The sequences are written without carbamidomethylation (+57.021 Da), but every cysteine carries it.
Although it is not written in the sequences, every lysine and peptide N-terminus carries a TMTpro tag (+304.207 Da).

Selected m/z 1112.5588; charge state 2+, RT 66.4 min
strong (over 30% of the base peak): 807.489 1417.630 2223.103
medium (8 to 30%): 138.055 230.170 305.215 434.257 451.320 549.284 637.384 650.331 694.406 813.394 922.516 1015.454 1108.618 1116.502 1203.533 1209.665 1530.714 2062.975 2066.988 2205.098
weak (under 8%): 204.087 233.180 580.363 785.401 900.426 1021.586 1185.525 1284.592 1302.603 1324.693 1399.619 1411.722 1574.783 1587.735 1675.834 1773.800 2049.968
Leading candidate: EDTYSDTSVDLGGEK
ID confidence: 0.99
PTMs: only the fixed ones | Monoisotopic mass: 2223.1040 Da | Error: -0.4 ppm | Cleavages seen: 14 of 14 | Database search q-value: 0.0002 | Measured neutral mass: 2223.103 Da
What each peak is:
| m/z | ion |
|---|---|
| 451.320 | y1 |
| 580.363 | y2 |
| 637.384 | y3 |
| 694.406 | y4 |
| 807.489 | y5 |
| 922.516 | y6 |
| 1021.586 | y7 |
| 1108.618 | y8 |
| 1209.665 | y9 |
| 1324.693 | y10 |
| 1411.722 | y11 |
| 1574.783 | y12 |
| 1675.834 | y13 |
| 434.257 | b1 |
| 549.284 | b2 |
| 650.331 | b3 |
| 813.394 | b4 |
| 900.426 | b5 |
| 1015.454 | b6 |
| 1116.502 | b7 |
| 1203.533 | b8 |
| 1302.603 | b9 |
| 1417.630 | b10 |
| 1530.714 | b11 |
| 1587.735 | b12 |
| 1773.800 | b14 |
| 1185.525 | b8-H2O |
| 1284.592 | b9-H2O |
| 1399.619 | b10-H2O |
| 785.401 | a4 |
| 305.215 | cleaved tag |

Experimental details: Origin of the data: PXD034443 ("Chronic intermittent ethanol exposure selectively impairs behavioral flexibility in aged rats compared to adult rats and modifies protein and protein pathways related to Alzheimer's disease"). Sample species: Rattus norvegicus. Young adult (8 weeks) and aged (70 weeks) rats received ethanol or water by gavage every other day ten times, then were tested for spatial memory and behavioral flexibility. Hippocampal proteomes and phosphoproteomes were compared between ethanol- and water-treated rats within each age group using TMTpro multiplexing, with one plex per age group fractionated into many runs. The peptides come from proteins digested with trypsin. The mass spectrometer was Q Exactive HF.